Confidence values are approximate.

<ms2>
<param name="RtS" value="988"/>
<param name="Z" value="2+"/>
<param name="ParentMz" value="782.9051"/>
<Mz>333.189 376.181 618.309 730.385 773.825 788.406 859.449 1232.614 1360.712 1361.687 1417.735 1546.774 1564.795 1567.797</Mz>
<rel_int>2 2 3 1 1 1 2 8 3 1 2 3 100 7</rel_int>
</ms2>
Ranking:
1. FGKPFEAGLELNDK	very high, 99%
Modifications: none
Chemical formula: C72H109N17O22
Precursor mass error: +1.5 ppm
Intensity explained: 90%
Backbone bonds with an ion: 7 of 13
From protein: DNA topoisomerase (Amuc_0898, B2UQJ6)
Precursor neutral mass: 1563.796 Da
Stretches of unproven order: P4-E6, G8-L9, E10-L11, N12-K14
Ions assigned:
  1564.795 prec
  1232.614 y11
  1360.712 y12
  618.309 y5
  333.189 b3
  1417.735 y13
  859.449 y8
  376.181 y3
  788.406 y7

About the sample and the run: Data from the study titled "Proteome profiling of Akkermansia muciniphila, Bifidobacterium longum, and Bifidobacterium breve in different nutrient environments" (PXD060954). Source organism: Akkermansia muciniphila ATCC BAA-835. Recorded for this sample: strain: ATCC BAA-835; treatment: monoculture; medium: BHI base medium; material: cell pellet; time: 24 h. The digest was prepared with trypsin. Mass spectrometer: timsTOF Pro.